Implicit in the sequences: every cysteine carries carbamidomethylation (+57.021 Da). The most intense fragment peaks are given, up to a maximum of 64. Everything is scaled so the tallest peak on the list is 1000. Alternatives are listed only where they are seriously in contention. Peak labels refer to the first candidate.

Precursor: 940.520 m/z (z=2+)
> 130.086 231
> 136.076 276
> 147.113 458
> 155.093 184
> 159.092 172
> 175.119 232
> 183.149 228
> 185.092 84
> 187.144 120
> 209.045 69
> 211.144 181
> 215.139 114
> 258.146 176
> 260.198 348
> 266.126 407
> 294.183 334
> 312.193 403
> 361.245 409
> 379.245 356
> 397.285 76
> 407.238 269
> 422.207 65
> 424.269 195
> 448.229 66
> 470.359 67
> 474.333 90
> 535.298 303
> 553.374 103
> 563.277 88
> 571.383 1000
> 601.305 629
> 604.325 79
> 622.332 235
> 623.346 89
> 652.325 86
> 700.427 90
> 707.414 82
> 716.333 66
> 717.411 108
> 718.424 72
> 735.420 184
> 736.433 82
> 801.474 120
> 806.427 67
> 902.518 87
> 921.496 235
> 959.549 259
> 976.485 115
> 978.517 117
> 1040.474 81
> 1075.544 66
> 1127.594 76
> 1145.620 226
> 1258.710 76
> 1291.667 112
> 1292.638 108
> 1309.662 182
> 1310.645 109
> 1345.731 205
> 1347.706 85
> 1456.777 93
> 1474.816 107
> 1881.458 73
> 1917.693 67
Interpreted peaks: 147.113 y1+ +K; 260.198 y2+ +L; 361.245 y3+ +T; 474.333 y4+ +L; 571.383 y5+ +P; 700.427 y6+ +E; 801.474 y7+ +T; 902.518 y8+ +T; 959.549 y9+ +G; 1145.620 y10+ +W; 1258.710 y11+ +L; 1345.731 y12+ +S; 407.238 b4+; 535.298 b5+ +Q; 622.332 b6+ +S; 735.420 b7+ +L; 921.496 b8+ +W; 978.517 b9+ +G; 1309.662 b12+ +TTE; 130.086 y1-NH3+; 553.374 y5-H2O+; 1456.777 y13-NH3+; 604.325 b6-H2O+; 717.411 b7-H2O+; 1292.638 b12-NH3+; 379.245 a4+; 183.149 int(PL-CO); 187.144 int(LT-CO); 211.144 int(PL); 215.139 int(LT); 266.126 int(HQ); 294.183 int(PLT-H2O); 312.193 int(PLT); 159.092 imm. W
Matches:
#1 LGVHQSLWGTTEPLTLK [near certain, 99%]
Molecular formula: C86H138N22O25
Share of listed intensity explained: 69%
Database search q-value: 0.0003
Organism: Nitrospira moscoviensis

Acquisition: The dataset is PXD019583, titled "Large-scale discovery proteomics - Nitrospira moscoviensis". The sample under study is from Nitrospira moscoviensis. Peptides were produced with trypsin as the protease. Note that the instrument was Q Exactive.